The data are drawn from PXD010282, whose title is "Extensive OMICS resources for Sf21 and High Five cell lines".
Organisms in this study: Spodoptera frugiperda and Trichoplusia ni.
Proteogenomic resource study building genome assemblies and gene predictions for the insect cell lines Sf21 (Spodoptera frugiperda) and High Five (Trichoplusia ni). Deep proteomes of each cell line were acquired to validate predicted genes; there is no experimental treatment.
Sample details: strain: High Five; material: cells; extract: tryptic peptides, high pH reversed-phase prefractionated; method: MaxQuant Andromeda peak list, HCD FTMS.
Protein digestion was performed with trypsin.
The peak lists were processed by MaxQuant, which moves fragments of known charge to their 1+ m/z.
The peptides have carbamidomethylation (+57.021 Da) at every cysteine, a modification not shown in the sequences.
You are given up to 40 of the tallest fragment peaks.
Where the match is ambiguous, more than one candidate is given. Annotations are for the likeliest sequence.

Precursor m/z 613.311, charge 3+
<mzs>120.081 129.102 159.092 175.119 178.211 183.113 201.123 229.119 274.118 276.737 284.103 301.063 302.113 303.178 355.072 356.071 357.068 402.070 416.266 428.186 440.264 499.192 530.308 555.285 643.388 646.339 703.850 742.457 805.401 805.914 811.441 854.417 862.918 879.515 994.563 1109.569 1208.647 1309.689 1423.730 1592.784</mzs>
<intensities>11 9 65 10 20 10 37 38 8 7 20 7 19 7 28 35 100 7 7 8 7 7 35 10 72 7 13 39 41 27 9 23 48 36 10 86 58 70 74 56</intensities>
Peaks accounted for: 1109.569 y9; 1423.730 y12; 643.388 y5; 1309.689 y11; 159.092 imm. W; 1208.647 y10; 1592.784 y13-NH3; 862.918 y14^2+; 805.401 y13^2+; 742.457 y6; 229.119 b2; 201.123 a2; 879.515 y7; 530.308 y4; 854.417 y14-NH3^2+; 302.113 int(DW); 703.850 y12-NH3^2+; 175.119 y1; 555.285 y9^2+; 274.118 int(DW-CO); 303.178 y2; 646.339 y11-H2O^2+; 416.266 y3; 440.264 y7^2+
Best hit: IDWNTVDDHVLNIQR - confident
Calculated mass: 1836.9119 Da
Share of listed intensity explained: 73%
Cleavages seen: 13 of 14
Protein: Uncharacterized protein LOC113503217 isoform X2 (LOC113503217, A0A7E5WJN7)
Location: 693-707
Species: Trichoplusia ni
Neutral mass: 1836.911 Da
Residues the ladder does not order: none